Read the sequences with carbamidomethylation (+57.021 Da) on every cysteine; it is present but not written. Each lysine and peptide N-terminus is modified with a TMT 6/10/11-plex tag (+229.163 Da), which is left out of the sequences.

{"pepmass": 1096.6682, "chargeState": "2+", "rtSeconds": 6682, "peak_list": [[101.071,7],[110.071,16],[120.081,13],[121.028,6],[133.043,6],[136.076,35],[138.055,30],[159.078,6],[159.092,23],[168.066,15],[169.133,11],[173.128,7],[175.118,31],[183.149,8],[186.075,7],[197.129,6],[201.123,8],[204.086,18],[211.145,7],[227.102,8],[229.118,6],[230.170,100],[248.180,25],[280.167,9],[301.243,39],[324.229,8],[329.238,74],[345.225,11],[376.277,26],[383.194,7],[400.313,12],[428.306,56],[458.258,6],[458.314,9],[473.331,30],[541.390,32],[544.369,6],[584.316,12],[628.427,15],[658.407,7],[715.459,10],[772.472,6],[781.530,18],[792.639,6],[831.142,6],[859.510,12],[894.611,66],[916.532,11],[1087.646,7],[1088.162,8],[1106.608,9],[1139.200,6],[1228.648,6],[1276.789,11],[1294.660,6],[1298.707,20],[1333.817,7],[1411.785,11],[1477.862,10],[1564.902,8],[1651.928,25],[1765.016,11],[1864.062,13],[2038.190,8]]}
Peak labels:
- cleaved tag, 230.170
- b1, 329.238
- y8, 894.611
- b2, 428.306
- a1, 301.243
- b3, 541.390
- y1, 175.118
- y17, 1651.928
- b12, 1298.707
- y7, 781.530
- b4, 628.427
- y19, 1864.062
- a2, 400.313
- b7, 859.510
- y18, 1765.016
- b8, 916.532
- y12, 1276.789
- y3, 345.225
- b13, 1411.785
- y15, 1477.862
- b5, 715.459
- y4, 458.314
- y16, 1564.902
- internal LS, 201.123
- precursor-NH3++, 1088.162
- internal LPL, 324.229
- internal LP-CO, 183.149
- y13-H2O++, 658.407
- internal LS-CO, 173.128
- internal LP, 211.145
- precursor-H2O++, 1087.646
- y13, 1333.817
- internal PGLD, 383.194
- b6, 772.472
- internal LD, 229.118
Proposed peptides: {"VVLSSGSGPGLDLPLILGLR": "99%"}
Molecular formula: C97[13C]4H175N24[15N]O28; Theoretical neutral mass: 2191.3143 Da; Precursor mass error: +3.4 ppm; Source protein: Sex hormone-binding globulin (SHBG, F6PWN7); Residues: 309-328; Organism: Bos taurus

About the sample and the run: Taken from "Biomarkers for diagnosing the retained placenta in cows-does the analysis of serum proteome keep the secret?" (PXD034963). Origin (species): Bos taurus. Recorded for this sample: material: serum; time: 12-24 h after calving; mixed groups: retained placenta and physiologic puerperium samples plus pooled internal standard. Cleaved with trypsin. The data come from Q Exactive.